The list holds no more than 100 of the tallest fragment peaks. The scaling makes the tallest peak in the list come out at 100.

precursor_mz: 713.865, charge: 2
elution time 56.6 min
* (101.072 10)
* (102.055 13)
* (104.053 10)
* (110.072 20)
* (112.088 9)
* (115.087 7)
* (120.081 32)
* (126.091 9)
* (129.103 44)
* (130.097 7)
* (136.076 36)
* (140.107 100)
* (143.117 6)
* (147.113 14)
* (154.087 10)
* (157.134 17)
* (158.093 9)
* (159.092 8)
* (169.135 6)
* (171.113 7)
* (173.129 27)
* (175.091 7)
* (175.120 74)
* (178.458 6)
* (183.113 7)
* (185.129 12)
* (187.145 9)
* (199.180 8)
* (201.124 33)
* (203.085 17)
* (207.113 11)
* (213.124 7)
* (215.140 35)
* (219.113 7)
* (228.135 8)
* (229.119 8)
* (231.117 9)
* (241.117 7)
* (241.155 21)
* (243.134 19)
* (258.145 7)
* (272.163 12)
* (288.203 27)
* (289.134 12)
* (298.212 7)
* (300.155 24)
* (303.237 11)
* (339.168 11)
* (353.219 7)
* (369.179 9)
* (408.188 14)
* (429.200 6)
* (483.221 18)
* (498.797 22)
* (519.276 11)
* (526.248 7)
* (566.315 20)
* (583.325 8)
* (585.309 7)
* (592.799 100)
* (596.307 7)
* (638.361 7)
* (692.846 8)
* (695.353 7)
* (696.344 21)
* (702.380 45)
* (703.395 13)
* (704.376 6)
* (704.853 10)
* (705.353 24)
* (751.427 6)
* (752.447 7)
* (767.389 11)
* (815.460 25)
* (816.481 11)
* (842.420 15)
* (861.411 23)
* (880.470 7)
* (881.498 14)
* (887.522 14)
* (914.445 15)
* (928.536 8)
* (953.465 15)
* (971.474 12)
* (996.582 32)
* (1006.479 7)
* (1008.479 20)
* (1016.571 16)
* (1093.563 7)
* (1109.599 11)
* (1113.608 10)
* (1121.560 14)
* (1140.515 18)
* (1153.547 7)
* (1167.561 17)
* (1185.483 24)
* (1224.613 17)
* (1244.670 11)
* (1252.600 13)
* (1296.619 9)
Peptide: LEGREFEFLMR
Confidence: 0.90
Other possibilities: none
Mods: none; Monoisotopic mass: 1425.7075 Da; Matched intensity: 36%; Backbone bonds with an ion: 9 of 10; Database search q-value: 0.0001; Source protein: Forkhead box protein K1 (FOXK1, P85037); Precursor neutral mass: 1425.715 Da; Stretches of unproven order: L1-E2
Marked peaks: E immonium 102.055, M immonium 104.053, R-NH3 immonium 112.088, F immonium 120.081, y1-NH3 158.093, y1 175.120, a2 215.140, b2 243.134, a3 272.163, y2-NH3 289.134, b3 300.155, y4 566.315, b5 585.309, y9^2+ 592.799, y5 695.353, prec-H2O^2+ 704.853, prec-NH3^2+ 705.353, y6 842.420, b7 861.411, y7-H2O 953.465, y7 971.474, b8 1008.479, a9 1093.563, b9 1121.560, y9-NH3 1167.561, a10 1224.613, b10 1252.600, y10-NH3 1296.619

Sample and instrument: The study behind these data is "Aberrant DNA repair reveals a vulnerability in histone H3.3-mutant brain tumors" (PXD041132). Sample origin: Homo sapiens. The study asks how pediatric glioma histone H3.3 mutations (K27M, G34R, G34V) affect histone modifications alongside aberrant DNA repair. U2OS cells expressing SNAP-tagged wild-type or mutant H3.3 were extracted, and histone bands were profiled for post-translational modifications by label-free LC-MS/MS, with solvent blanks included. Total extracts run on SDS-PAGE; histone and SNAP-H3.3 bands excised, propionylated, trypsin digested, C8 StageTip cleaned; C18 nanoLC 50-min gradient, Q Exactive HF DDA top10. Sample conditions: strain: U2OS; material: cells (histone gel bands from total extract). The proteins had been digested by trypsin. MS instrument: Q Exactive HF | fragmentation: HCD.